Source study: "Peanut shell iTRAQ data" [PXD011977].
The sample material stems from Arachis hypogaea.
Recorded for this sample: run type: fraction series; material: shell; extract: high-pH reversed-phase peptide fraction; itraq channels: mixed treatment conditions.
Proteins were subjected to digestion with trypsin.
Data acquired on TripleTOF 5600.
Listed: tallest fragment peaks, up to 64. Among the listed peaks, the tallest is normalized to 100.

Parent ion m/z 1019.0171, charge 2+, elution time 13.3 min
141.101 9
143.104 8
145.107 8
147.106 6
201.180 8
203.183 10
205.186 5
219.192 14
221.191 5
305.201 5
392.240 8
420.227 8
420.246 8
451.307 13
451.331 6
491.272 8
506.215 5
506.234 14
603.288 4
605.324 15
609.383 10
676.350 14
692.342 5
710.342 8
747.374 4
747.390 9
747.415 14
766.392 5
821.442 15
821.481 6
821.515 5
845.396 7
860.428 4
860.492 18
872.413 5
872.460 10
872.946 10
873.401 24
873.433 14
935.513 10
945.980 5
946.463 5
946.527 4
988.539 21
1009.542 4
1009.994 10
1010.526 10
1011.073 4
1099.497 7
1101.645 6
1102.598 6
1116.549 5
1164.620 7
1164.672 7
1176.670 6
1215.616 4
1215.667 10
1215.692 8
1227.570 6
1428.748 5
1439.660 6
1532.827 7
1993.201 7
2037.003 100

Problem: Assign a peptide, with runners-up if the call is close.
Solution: (+304.21)-SGC(+57.02)TYPEK(+304.21)PDFQ (prob. 99%)

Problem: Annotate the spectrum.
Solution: [(392.240, "b1"), (506.234, "y4"), (692.342, "b4-18"), (710.342, "b4"), (766.392, "b8^2+"), (872.460, "b10^2+"), (873.401, "b5"), (945.980, "b11^2+"), (1009.994, "prec-18^2+"), (1099.497, "b7"), (1164.620, "y7"), (1428.748, "y9")]
Probable second peptide in the scan: (+304.21)-DANAALQINPDSAK(+304.21), 2+, precursor 1018.57. Ions: b2 491.272, y3 609.383, b5 747.390, y6 935.513, b7 988.539, b9 1215.667